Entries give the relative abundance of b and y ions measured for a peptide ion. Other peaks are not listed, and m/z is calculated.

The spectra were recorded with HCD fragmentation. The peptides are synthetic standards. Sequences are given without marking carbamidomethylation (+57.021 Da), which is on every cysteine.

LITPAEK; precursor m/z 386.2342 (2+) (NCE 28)
147.11 4 y1
222.63 2 y4^2
227.18 24 b2
273.15 3 y5^2
276.16 10 y2
328.22 3 b3
347.19 9 y3
444.25 40 y4
545.29 100 y5
658.38 17 y6

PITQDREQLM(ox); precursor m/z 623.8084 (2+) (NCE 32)
166.05 39 y1
211.14 38 b2
279.14 14 y2
312.19 11 b3
420.71 2 b7^2
440.25 2 b4
484.74 19 b8^2
541.29 7 b9^2
555.28 3 b5
692.34 9 y5
711.38 4 b6
807.37 14 y6
840.42 6 b7
935.43 20 y7
968.48 20 b8
1036.47 100 y8
1081.56 11 b9
1149.56 17 y9

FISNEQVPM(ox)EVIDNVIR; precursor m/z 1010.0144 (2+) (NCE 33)
175.12 12 y1
261.16 13 b2
288.20 5 y2
348.19 4 b3
387.27 3 y3
462.23 4 b4
501.31 35 y4
591.28 15 b5
601.32 12 y10^2
616.34 13 y5
719.34 8 b6
729.43 13 y6
818.40 8 b7
828.49 8 y7
957.54 6 y8
1104.57 3 y9
1201.62 100 y10
1300.69 12 y11
1428.75 5 y12
1557.79 1 y13

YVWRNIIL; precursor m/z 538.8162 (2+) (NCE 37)
132.10 18 y1
245.19 9 y2
263.14 17 b2
303.16 2 b4^2
360.18 5 b5^2
416.73 2 b6^2
605.32 15 b4
628.41 7 y5
719.36 100 b5
814.49 71 y6
832.45 62 b6
913.56 11 y7
945.53 10 b7

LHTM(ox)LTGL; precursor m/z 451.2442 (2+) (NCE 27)
132.10 68 y1
189.12 100 y2
250.12 4 b4^2
251.15 21 b2
290.17 14 y3
306.66 3 b5^2
352.20 11 b3
357.19 17 b6^2
385.70 11 b7^2
499.23 45 b4
612.32 37 b5
713.37 28 b6
770.39 35 b7

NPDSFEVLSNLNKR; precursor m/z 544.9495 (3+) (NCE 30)
175.12 11 y1
212.10 13 b2
265.67 2 y4^2
303.21 5 y2
322.70 7 y5^2
327.13 3 b3
366.21 32 y6^2
414.16 3 b4
417.26 18 y3
422.75 48 y7^2
472.29 46 y8^2
530.34 16 y4
536.81 100 y9^2
561.23 1 b5
610.34 27 y10^2
644.38 24 y5
653.86 39 y11^2
690.27 8 b6
711.37 40 y12^2
731.42 67 y6
759.90 15 y13^2
789.34 6 b7
844.50 29 y7
943.57 8 y8
1072.61 4 y9

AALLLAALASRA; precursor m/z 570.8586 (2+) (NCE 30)
143.08 6 b2
246.16 5 y2
256.17 76 b3
333.19 17 y3
369.25 48 b4
404.23 31 y4
482.33 16 b5
517.31 32 y5
553.37 10 b6
588.35 56 y6
624.41 10 b7
659.38 100 y7
737.49 1 b8
772.47 80 y8
808.53 2 b9
885.55 26 y9
998.64 4 y10

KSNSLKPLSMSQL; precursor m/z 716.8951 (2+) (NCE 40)
132.10 57 y1
216.13 33 b2
260.16 33 y2
347.19 24 y3
378.22 10 b7^2
417.21 29 b4
478.23 10 y4
530.29 95 b5
543.80 5 b10^2
565.27 5 y5
587.32 10 b11^2
658.39 100 b6
755.44 10 b7
775.40 29 y7
868.53 14 b8
903.50 10 y8
955.56 14 b9
1086.60 10 b10
1173.63 10 b11

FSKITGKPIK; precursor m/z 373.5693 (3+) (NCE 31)
147.11 87 y1
179.13 18 y3^2
235.11 9 b2
260.20 20 y2
322.21 5 y6^2
357.25 100 y3
363.20 8 b3
378.75 5 y7^2
381.73 2 b7^2
442.80 17 y8^2
476.29 9 b4
485.34 5 y4
486.32 44 y9^2
542.37 25 y5
577.33 4 b5
634.36 3 b6
643.41 72 y6
756.50 58 y7
762.45 4 b7

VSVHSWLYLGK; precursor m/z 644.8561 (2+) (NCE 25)
147.11 26 y1
187.11 13 b2
204.13 52 y2
317.22 25 y3
423.24 36 b4
480.28 26 y4
502.27 100 y8^2
510.27 18 b5
551.81 60 y9^2
593.37 12 y5
595.32 71 y10^2
696.35 4 b6
779.45 22 y6
809.43 22 b7
866.48 83 y7
972.49 26 b8
1003.54 42 y8
1085.58 26 b9
1102.60 7 y9

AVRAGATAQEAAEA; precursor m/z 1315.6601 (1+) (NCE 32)
398.25 38 b4
455.27 8 b5
627.36 7 b7
826.45 10 b9
955.50 53 b10
1097.57 9 b12
1226.61 44 b13
1244.62 100 y13

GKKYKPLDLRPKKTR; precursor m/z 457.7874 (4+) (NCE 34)
175.12 10 y1
186.12 13 b2
276.17 1 y2
300.20 4 y7^3
303.19 13 b5^2
314.22 3 b3
315.21 2 y5^2
351.72 4 b6^2
393.26 2 y6^2
408.26 4 b7^2
408.59 32 y10^3
449.80 100 y7^2
451.29 4 y11^3
465.77 6 b8^2
477.28 10 b4
505.64 3 y12^3
507.31 35 y8^2
548.34 38 y13^3
563.86 26 y9^2
605.38 4 b5
612.38 89 y10^2
676.43 14 y11^2
757.96 13 y12^2